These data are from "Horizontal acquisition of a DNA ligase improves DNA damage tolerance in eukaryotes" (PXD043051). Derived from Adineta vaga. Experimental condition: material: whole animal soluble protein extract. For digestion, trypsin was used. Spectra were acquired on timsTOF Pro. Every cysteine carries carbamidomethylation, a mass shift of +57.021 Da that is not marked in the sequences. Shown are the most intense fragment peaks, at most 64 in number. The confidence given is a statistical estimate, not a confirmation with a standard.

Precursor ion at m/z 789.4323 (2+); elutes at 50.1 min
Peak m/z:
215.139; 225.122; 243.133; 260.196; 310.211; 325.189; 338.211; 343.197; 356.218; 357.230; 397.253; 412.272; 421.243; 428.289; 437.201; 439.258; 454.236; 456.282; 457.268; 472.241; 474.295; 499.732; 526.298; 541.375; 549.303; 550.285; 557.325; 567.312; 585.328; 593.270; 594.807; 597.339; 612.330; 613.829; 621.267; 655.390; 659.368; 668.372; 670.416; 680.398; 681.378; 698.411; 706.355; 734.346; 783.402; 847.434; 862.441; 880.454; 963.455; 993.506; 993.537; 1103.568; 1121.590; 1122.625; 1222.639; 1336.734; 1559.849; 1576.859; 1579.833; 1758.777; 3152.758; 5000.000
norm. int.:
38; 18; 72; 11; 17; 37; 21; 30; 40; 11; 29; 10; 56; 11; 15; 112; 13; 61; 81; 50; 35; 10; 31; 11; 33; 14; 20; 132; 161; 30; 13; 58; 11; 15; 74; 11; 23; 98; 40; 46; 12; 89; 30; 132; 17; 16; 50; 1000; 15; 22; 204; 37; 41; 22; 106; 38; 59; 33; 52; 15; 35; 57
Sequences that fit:
* EIITQIPDAAEHIK, 0.99
Mods: none
Precursor error: +2.5 ppm
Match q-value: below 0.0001
Protein match: Exocyst complex component 2 (XAT740_LOCUS2475, A0A813S6R1)
Position in protein: 908-921
Measured neutral mass: 1576.850 Da
Fragment matches: 215.14 a2 | 225.12 b2-H2O | 243.13 b2 | 260.20 y2 | 325.19 internal-ITQ-H2O | 338.21 b3-H2O | 343.20 internal-ITQ | 356.22 b3 | 397.25 y3 | 439.26 b4-H2O | 456.28 internal-IITQ | 457.27 b4 | 526.30 y4 | 557.33 a5 | 567.31 b5-H2O | 585.33 b5 | 597.34 y5 | 621.27 internal-PDAAEH | 659.37 y12-H2O²⁺ | 668.37 y6 | 670.42 a6 | 680.40 b6-H2O | 681.38 b6-NH3 | 698.41 b6 | 783.40 y7 | 862.44 y8-H2O | 880.45 y8 | 993.54 y9 | 1103.57 y10-H2O | 1121.59 y10 | 1222.64 y11